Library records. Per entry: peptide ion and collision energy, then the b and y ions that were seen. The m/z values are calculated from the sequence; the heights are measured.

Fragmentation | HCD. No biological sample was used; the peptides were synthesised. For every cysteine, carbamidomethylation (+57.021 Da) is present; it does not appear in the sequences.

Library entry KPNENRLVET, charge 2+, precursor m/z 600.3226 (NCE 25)
120.066 = 80 (y1)
226.155 = 210 (b2)
249.108 = 90 (y2)
469.241 = 90 (b4)
476.272 = 390 (b8^2+)
536.275 = 759 (y9^2+)
540.793 = 999 (b9^2+)
731.405 = 80 (y6)
860.447 = 140 (y7)
951.537 = 140 (b8)
974.490 = 390 (y8)
1071.543 = 999 (y9)

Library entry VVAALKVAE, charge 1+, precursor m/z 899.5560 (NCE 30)
148.060 = 40 (y1)
199.144 = 140 (b2)
270.181 = 410 (b3)
341.218 = 949 (b4)
446.261 = 370 (y4)
454.302 = 619 (b5)
559.345 = 120 (y5)
582.397 = 290 (b6)
630.382 = 50 (y6)
681.466 = 999 (b7)
701.419 = 50 (y7)
752.503 = 320 (b8)

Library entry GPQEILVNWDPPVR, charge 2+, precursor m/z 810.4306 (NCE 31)
155.081 = 40 (b2)
175.119 = 60 (y1)
283.140 = 80 (b3)
371.240 = 10 (y3)
412.183 = 130 (b4)
468.293 = 999 (y4)
525.267 = 90 (b5)
583.320 = 10 (y5)
638.351 = 30 (b6)
737.419 = 20 (b7)
769.399 = 30 (y6)
883.442 = 130 (y7)
982.510 = 140 (y8)
1095.595 = 170 (y9)
1208.679 = 60 (y10)
1337.721 = 40 (y11)

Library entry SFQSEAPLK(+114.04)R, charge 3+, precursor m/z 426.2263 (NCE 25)
175.119 = 80 (y1)
235.108 = 200 (b2)
314.200 = 909 (y4^2+)
349.719 = 160 (y5^2+)
363.166 = 90 (b3)
417.257 = 230 (y2)
450.198 = 50 (b4)
457.756 = 60 (y7^2+)
521.786 = 70 (y8^2+)
530.341 = 230 (y3)
579.241 = 70 (b5)
595.320 = 10 (y9^2+)
627.394 = 999 (y4)
650.278 = 60 (b6)
698.431 = 200 (y5)
827.473 = 90 (y6)
914.505 = 80 (y7)

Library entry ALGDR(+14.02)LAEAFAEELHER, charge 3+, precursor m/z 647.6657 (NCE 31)
175.119 = 160 (y1)
185.128 = 130 (b2)
221.114 = 90 (y3^2+)
277.656 = 60 (y4^2+)
304.162 = 190 (y2)
320.692 = 10 (b6^2+)
342.177 = 50 (y5^2+)
356.211 = 10 (b7^2+)
406.698 = 130 (y6^2+)
420.732 = 170 (b8^2+)
441.220 = 450 (y3)
442.217 = 260 (y7^2+)
456.251 = 270 (b9^2+)
515.751 = 190 (y8^2+)
527.294 = 50 (b5)
529.785 = 130 (b10^2+)
551.270 = 60 (y9^2+)
554.305 = 420 (y4)
565.304 = 80 (b11^2+)
629.825 = 50 (b12^2+)
640.378 = 50 (b6)
683.347 = 609 (y5)
694.346 = 20 (b13^2+)
711.415 = 120 (b7)
792.910 = 70 (y13^2+)
812.390 = 819 (y6)
819.418 = 20 (b15^2+)
840.457 = 490 (b8)
850.424 = 20 (y14^2+)
878.934 = 719 (y15^2+)
883.427 = 859 (y7)
883.939 = 20 (b16^2+)
911.495 = 999 (b9)
935.476 = 60 (y16^2+)
1030.495 = 290 (y8)
1058.563 = 350 (b10)
1101.532 = 100 (y9)
1129.600 = 170 (b11)
1230.575 = 40 (y10)
1258.643 = 50 (b12)
1387.685 = 80 (b13)
1500.769 = 20 (b14)

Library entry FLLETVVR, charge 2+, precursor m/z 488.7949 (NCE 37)
175.119 = 220 (y1)
261.160 = 250 (b2)
274.187 = 50 (y2)
373.256 = 60 (y3)
415.261 = 20 (y7^2+)
474.303 = 380 (y4)
603.346 = 470 (y5)
716.430 = 999 (y6)
829.514 = 140 (y7)

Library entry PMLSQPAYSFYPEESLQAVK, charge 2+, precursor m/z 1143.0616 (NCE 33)
147.113 = 70 (y1)
229.101 = 999 (b2)
246.181 = 60 (y2)
317.218 = 100 (y3)
342.185 = 609 (b3)
429.217 = 280 (b4)
445.277 = 120 (y4)
557.275 = 410 (b5)
558.361 = 80 (y5)
645.393 = 140 (y6)
654.328 = 40 (b6)
725.365 = 80 (b7)
774.436 = 90 (y7)
864.928 = 40 (y15^2+)
888.428 = 100 (b8)
903.478 = 30 (y8)
975.460 = 40 (b9)
1000.531 = 919 (y9)
1122.529 = 50 (b10)
1163.594 = 270 (y10)
1285.592 = 80 (b11)
1310.663 = 150 (y11)
1397.695 = 300 (y12)
1560.758 = 90 (y13)
1631.795 = 40 (y14)
1728.848 = 360 (y15)

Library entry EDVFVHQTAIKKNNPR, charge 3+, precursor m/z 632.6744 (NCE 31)
175.119 = 10 (y1)
245.077 = 400 (b2)
272.172 = 50 (y2)
314.680 = 60 (y5^2+)
344.145 = 240 (b3)
378.727 = 100 (y6^2+)
386.215 = 30 (y3)
435.269 = 40 (y7^2+)
470.788 = 40 (y8^2+)
491.214 = 80 (b4)
500.258 = 190 (y4)
521.312 = 70 (y9^2+)
585.341 = 230 (y10^2+)
628.353 = 300 (y5)
653.871 = 999 (y11^2+)
703.405 = 500 (y12^2+)
727.341 = 20 (b6)
756.448 = 180 (y6)
776.939 = 549 (y13^2+)
826.473 = 140 (y14^2+)
869.532 = 60 (y7)
883.987 = 50 (y15^2+)
940.569 = 40 (y8)
1027.484 = 30 (b9)
1041.616 = 90 (y9)
1140.568 = 20 (b10)
1169.675 = 50 (y10)

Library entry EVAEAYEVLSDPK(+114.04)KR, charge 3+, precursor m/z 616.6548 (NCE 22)
229.118 = 100 (b2)
300.155 = 20 (b3)
321.706 = 20 (y4^2+)
379.219 = 10 (y5^2+)
422.735 = 30 (y6^2+)
479.277 = 50 (y7^2+)
528.812 = 60 (y8^2+)
593.333 = 150 (y9^2+)
642.405 = 30 (y4)
674.865 = 559 (y10^2+)
710.383 = 999 (y11^2+)
774.904 = 420 (y12^2+)
810.423 = 919 (y13^2+)
844.464 = 10 (y6)
859.957 = 20 (y14^2+)
957.548 = 10 (y7)

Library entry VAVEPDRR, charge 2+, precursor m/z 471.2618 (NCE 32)
171.113 = 699 (b2)
175.119 = 969 (y1)
270.181 = 410 (b3)
272.154 = 939 (y4^2+)
331.220 = 999 (y2)
386.209 = 460 (y6^2+)
399.224 = 350 (b4)
421.728 = 739 (y7^2+)
543.300 = 400 (y4)

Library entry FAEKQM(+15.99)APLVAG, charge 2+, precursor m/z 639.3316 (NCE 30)
147.076 = 320 (y2)
219.113 = 280 (b2)
246.145 = 200 (y3)
348.155 = 90 (b3)
376.176 = 50 (b6^2+)
411.694 = 400 (b7^2+)
456.282 = 170 (y5)
460.221 = 999 (b8^2+)
476.250 = 30 (b4)
516.763 = 639 (b9^2+)
530.279 = 20 (y10^2+)
566.297 = 200 (b10^2+)
601.816 = 40 (b11^2+)
604.309 = 100 (b5)
751.344 = 120 (b6)
822.381 = 819 (b7)
919.434 = 20 (b8)
930.508 = 40 (y9)
1032.518 = 609 (b9)
1059.550 = 40 (y10)
1131.587 = 120 (b10)

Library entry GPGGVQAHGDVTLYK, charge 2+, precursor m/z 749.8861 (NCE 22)
147.113 = 354 (y1)
310.176 = 902 (y2)
368.193 = 516 (b5)
423.260 = 258 (y3)
496.251 = 387 (b6)
524.308 = 322 (y4)
566.293 = 193 (y10^2+)
567.289 = 483 (b7)
595.302 = 419 (b13^2+)
615.828 = 226 (y11^2+)
623.376 = 419 (y5)
644.338 = 483 (y12^2+)
672.849 = 838 (y13^2+)
676.833 = 419 (b14^2+)
704.347 = 741 (b8)
721.375 = 354 (y14^2+)
795.425 = 644 (y7)
876.396 = 516 (b10)
932.484 = 999 (y8)
975.464 = 161 (b11)
1003.521 = 870 (y9)
1076.512 = 226 (b12)
1131.579 = 838 (y10)
1189.596 = 870 (b13)
1344.691 = 129 (y13)
1352.659 = 516 (b14)